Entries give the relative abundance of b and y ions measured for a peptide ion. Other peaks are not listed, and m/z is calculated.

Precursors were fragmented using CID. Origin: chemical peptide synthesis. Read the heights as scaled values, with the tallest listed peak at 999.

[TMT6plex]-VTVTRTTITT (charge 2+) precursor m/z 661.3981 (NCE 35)
221.113 10 y2
329.239 120 b1
393.755 60 b5++
430.286 50 b2
444.279 40 b6++
494.803 70 b7++
497.282 40 y9++
529.355 130 b3
536.293 10 y5
551.345 180 b8++
601.869 509 b9++
630.402 999 b4
793.441 60 y7
892.510 80 y8
988.599 30 b7
993.557 240 y9
1101.683 40 b8

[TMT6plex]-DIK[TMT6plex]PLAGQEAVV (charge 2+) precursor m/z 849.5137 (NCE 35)
345.197 140 b1
458.281 20 b2
548.860 120 b6++
577.371 30 b7++
620.877 20 y10++
641.400 140 b8++
673.352 20 y7
677.419 280 y11++
705.922 509 b9++
741.440 999 b10++
786.436 30 y8
790.974 719 b11++
815.539 150 b3
883.488 50 y9
1025.676 50 b5
1096.713 90 b6
1153.734 20 b7
1240.746 30 y10
1281.793 20 b8
1353.830 120 y11

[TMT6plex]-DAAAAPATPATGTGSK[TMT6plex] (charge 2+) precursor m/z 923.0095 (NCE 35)
345.197 90 b1
376.276 40 y1
416.234 100 b2
463.308 20 y2
487.271 200 b3
520.329 30 y3
558.308 440 b4
608.840 10 y11++
621.377 30 y4
629.346 689 b5
644.359 20 y12++
678.398 80 y5
679.878 20 y13++
726.398 40 b6
750.915 20 y15++
779.446 80 y6
797.435 80 b7
850.483 30 y7
898.483 230 b8
947.536 370 y8
1048.584 100 y9
1066.573 20 b10
1119.621 50 y10
1167.621 20 b11
1216.673 999 y11
1224.642 10 b12
1287.711 200 y12
1325.690 10 b13
1358.748 110 y13
1429.785 50 y14
1469.743 20 b15
1500.822 80 y15

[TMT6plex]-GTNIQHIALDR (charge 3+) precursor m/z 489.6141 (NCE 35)
175.119 120 y1
290.146 20 y2
294.179 20 y5++
362.709 340 y6++
388.239 20 b2
403.230 80 y3
426.738 180 y7++
440.746 999 b6++
474.267 719 y4
497.288 340 b7++
502.282 420 b3
532.806 120 b8++
587.351 599 y5
589.348 50 b9++
615.366 240 b4
646.862 380 b10++
724.410 420 y6
743.425 549 b5
852.469 40 y7
880.484 30 b6

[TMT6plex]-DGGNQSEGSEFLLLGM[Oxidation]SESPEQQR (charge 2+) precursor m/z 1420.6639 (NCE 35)
431.236 108 y3
459.240 31 b3
560.279 31 y4
573.283 215 b4
657.331 507 y5
701.342 292 b5
744.363 876 y6
752.377 15 y13++
788.374 246 b6
873.406 184 y7
890.433 77 y15++
917.416 768 b7
960.438 492 y8
962.459 61 y17++
974.438 215 b8
1026.981 31 y18++
1061.470 261 b9
1070.497 31 y19++
1107.474 108 y9
1134.526 15 y20++
1164.495 707 y10
1190.512 692 b10
1191.547 476 y21++
1220.058 15 y22++
1248.569 31 y23++
1277.579 492 y11
1337.581 661 b11
1390.663 692 y12
1450.665 860 b12
1503.747 123 y13
1563.749 999 b13
1650.816 230 y14
1676.833 922 b14
1733.854 169 b15
1779.858 61 y15
1866.890 46 y16
1880.890 61 b16
1923.912 215 y17

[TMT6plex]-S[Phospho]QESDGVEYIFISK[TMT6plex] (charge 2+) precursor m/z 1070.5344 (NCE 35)
376.276 366 y1
397.169 28 b1
463.308 225 y2
525.227 56 b2
576.392 127 y3
614.363 28 y8++
642.874 28 y9++
654.270 99 b3
700.387 56 y10++
723.460 352 y4
741.302 113 b4
743.903 70 y11++
808.424 99 y12++
836.544 211 y5
856.329 338 b5
872.454 70 y13++
913.350 225 b6
999.608 295 y6
1012.419 999 b7
1128.650 113 y7
1141.461 70 b8
1227.719 56 y8
1284.740 689 y9
1304.525 113 b9
1399.767 99 y10
1417.609 127 b10
1486.799 169 y11
1564.677 42 b11
1615.842 56 y12
1677.761 42 b12
1743.900 56 y13
1764.793 28 b13

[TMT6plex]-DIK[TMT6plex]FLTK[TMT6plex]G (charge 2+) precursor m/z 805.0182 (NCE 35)
345.197 180 b1
433.297 90 y2
458.281 60 b2
481.807 10 b4++
534.345 120 y3
538.349 20 b5++
576.381 70 y6++
588.873 30 b6++
632.923 999 y7++
647.429 120 y4
767.502 450 b7++
794.497 110 y5
815.539 110 b3
962.608 90 b4
1075.692 110 b5
1151.755 100 y6
1176.739 50 b6
1264.839 90 y7

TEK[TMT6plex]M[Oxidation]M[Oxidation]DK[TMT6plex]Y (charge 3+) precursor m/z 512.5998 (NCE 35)
182.081 48 y1
231.098 159 b2
294.681 174 b3++
327.687 16 y3++
368.199 190 b4++
401.204 206 y4++
441.717 238 b5++
474.722 428 y5++
499.230 365 b6++
539.339 349 y2
588.355 270 b3
653.351 999 y6++
654.366 524 y3
677.859 32 b7++
717.872 32 y7++
735.391 63 b4
801.401 174 y4
948.437 16 y5

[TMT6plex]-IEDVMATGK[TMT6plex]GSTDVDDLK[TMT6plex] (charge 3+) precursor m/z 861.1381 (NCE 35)
343.254 70 b1
376.276 170 y1
472.297 90 b2
489.360 549 y2
587.324 509 b3
589.809 30 y9++
604.387 300 y3
686.392 120 b4
702.402 170 b9++
719.414 100 y4
730.913 90 b10++
768.438 60 y10++
774.429 70 b11++
796.948 100 y11++
817.433 150 b5
818.482 430 y5
824.953 100 b12++
847.472 110 y12++
882.466 719 b13++
888.470 80 b6
932.000 90 b14++
933.509 80 y6
948.511 140 y14++
989.518 609 b7
998.045 549 y15++
1034.557 50 y7
1047.027 999 b16++
1055.559 150 y16++
1103.569 100 b17++
1120.080 190 y17++
1121.589 100 y8
1178.610 140 y9
1535.868 10 y10
1764.974 10 y13